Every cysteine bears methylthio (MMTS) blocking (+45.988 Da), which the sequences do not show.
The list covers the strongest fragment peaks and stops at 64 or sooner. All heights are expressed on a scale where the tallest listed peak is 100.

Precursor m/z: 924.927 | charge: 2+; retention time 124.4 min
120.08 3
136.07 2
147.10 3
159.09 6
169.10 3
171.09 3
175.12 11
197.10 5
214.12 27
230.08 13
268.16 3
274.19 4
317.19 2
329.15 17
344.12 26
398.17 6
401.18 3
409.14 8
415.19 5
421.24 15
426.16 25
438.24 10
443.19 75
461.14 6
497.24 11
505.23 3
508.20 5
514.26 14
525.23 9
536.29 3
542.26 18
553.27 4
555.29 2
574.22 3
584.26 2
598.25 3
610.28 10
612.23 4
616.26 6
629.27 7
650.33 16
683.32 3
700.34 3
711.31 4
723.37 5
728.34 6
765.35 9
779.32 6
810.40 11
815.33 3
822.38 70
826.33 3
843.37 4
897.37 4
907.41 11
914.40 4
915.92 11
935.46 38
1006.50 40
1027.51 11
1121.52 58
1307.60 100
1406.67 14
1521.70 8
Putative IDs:
* VNNDVWDALGDNDFVR	near certain
Modifications: none
Molecular formula: C80H117N23O28
Intensity explained: 77%
Cleavages seen: 13 of 15
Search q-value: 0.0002
Precursor neutral mass: 1847.839 Da
Order not shown by the fragments: V1-N2, D13-F14
Matched peaks: immonium F at 120.08 | immonium W at 159.09 | y1 at 175.12 | b2 at 214.12 | y2 at 274.19 | internal NDV at 329.15 | internal NND at 344.12 | internal DVW at 401.18 | a4 at 415.19 | b4-NH3 at 426.16 | b4 at 443.19 | a5 at 514.26 | b5-NH3 at 525.23 | y4 at 536.29 | b5 at 542.26 | y5 at 650.33 | b6-NH3 at 711.31 | b6 at 728.34 | y6 at 765.35 | y7 at 822.38 | b7-NH3 at 826.33 | b7 at 843.37 | b8-NH3 at 897.37 | b8 at 914.40 | p-H2O++ at 915.92 | y8 at 935.46 | y9 at 1006.50 | y10 at 1121.52 | y11 at 1307.60 | y12 at 1406.67 | y13 at 1521.70

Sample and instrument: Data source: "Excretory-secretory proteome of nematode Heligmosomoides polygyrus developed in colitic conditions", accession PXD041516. In terms of species, the sample is from Heligmosomoides polygyrus bakeri. Sample conditions: material: excretory-secretory products; time: L4 stage (6 days post infection). The proteins underwent trypsin digestion. Measured on LTQ Orbitrap Elite.